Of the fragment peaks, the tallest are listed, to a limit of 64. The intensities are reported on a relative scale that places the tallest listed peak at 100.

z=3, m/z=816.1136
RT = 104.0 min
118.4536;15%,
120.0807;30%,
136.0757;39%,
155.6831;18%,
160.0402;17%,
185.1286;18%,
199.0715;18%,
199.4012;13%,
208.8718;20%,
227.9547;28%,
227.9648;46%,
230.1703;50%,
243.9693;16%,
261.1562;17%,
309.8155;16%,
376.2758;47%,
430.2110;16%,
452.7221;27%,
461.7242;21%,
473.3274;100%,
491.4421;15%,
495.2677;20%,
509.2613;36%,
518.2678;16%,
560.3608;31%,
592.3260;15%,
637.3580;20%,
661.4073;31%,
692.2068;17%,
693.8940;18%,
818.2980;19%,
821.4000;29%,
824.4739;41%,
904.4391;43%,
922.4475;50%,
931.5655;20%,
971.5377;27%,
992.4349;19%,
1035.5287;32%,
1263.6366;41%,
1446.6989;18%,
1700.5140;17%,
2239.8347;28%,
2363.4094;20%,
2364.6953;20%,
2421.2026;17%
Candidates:
  [+229.1629]-NFTNDTLLDVLFYTSPK[+229.1629]	firm
Modifications: a TMT 6/10/11-plex tag on the N-terminus and a TMT 6/10/11-plex tag on K17
Precursor error: -0.3 ppm
Explained intensity: 49%
Bonds covered: 11 of 16
Protein match: LD21067p (PAPLA1, Q9VLS7)
Organism: Drosophila melanogaster
Precursor neutral mass: 2445.319 Da
Stretches of unproven order: N1-T3, N4-D5, L8-D9, V10-L11
Explained peaks: 473.3274 = y2, 230.1703 = cleaved tag, 922.4475 = b6, 376.2758 = y1, 904.4391 = b6-H2O, 824.4739 = y5, 1263.6366 = b9, 136.0757 = imm. Y, 1035.5287 = b7, 560.3608 = y3, 661.4073 = y4, 120.0807 = imm. F, 821.4000 = b5, 971.5377 = y6, 592.3260 = b3

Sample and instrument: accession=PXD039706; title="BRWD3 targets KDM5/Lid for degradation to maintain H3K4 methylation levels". Organism of origin: Drosophila melanogaster. Sample conditions: material: embryos; time: 18-24 h after egg laying; extract: anti-HA immunoprecipitation; mixed conditions: BRWD3-HA IP and Oregon-R control IP, 3 replicates each. The proteins were cleaved with trypsin. Spectra were acquired by HCD fragmentation; the instrument was Orbitrap Fusion.